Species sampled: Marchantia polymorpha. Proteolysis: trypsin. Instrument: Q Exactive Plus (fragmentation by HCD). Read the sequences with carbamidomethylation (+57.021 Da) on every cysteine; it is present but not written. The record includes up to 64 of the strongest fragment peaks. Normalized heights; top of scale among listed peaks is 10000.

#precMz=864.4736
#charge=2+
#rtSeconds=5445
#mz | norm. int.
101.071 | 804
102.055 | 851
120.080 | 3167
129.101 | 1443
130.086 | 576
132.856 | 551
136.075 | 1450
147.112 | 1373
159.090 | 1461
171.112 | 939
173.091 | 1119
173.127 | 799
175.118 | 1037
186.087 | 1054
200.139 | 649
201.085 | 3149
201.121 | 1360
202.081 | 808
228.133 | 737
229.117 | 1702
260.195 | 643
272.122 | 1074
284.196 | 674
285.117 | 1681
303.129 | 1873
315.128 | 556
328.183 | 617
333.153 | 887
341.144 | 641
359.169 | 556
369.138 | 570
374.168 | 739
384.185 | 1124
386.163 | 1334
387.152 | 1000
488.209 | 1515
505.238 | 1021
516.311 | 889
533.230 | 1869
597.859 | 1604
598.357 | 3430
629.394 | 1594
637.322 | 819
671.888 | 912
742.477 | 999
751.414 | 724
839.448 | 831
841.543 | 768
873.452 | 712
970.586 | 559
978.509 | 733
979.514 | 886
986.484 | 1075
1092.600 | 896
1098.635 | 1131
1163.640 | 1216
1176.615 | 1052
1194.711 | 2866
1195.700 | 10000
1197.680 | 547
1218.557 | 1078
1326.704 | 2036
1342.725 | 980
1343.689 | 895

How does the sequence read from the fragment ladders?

The neutral mass of the precursor (m/z 864.4736, 2+) is 1726.933 Da.

y-ion series, C-terminus onward, starting at 19.018 (water plus a proton):
y1 147.112: +128.094 = K
y2 260.195: +113.083 = L/I
y4 516.311: +256.116 = maybe Q + Q
y5 629.394: +113.083 = L/I
y6 742.477: +113.083 = L/I
y7 841.543: +99.066 = V
y8 970.586: +129.043 = maybe E
y(n) 1098.635: +128.049 = possibly Q, or A + G (order not shown)
y(n) 1195.700: +97.065 = P
Last y ion to MH+: 532.24 = a gap that this step does not resolve

From the N-terminus, the b series, with one proton (1.007) as its origin:
b2 201.085: +200.078 = possibly A + E (order not shown)
b3 272.122: +71.037 = A
b4 386.163: +114.041 = N
b5 533.230: +147.067 = F

Together the steps give <200.078>ANFP<128.049><129.043>VLL<256.116>LK, with each open stretch written as its mass. L = Leu or Ile.

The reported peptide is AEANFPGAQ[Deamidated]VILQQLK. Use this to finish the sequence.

200.078 = AE (calculated 200.080)
128.049 = GA (calculated 128.059)
129.043 = Q[Deamidated] (calculated 129.043)
256.116 = QQ (calculated 256.117)
Whole peptide: calculated 1726.925 Da, measured 1726.933.

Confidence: very high, 99%
What each peak is:
- 1195.700: y11
- 598.357: y11++
- 120.080: imm(F)
- 201.085: b2
- 533.230: b5
- 229.117: int. Q[Deamidated]V
- 629.394: y5
- 129.101: y1-H2O
- 147.112: y1
- 201.121: int. Q[Deamidated]V-CO
- 386.163: b4
- 1098.635: y10
- 173.091: a2
- 272.122: b3
- 186.087: int. AN
- 505.238: a5
- 742.477: y6
- 671.888: y12++
- 516.311: y4
- 333.153: int. ANF
- 102.055: imm(E)
- 101.071: imm(Q)
- 841.543: y7
- 260.195: y2
- 130.086: y1-NH3
- 369.138: b4-NH3
- 970.586: y8
- 359.169: int. NFP
- 315.128: int. EAN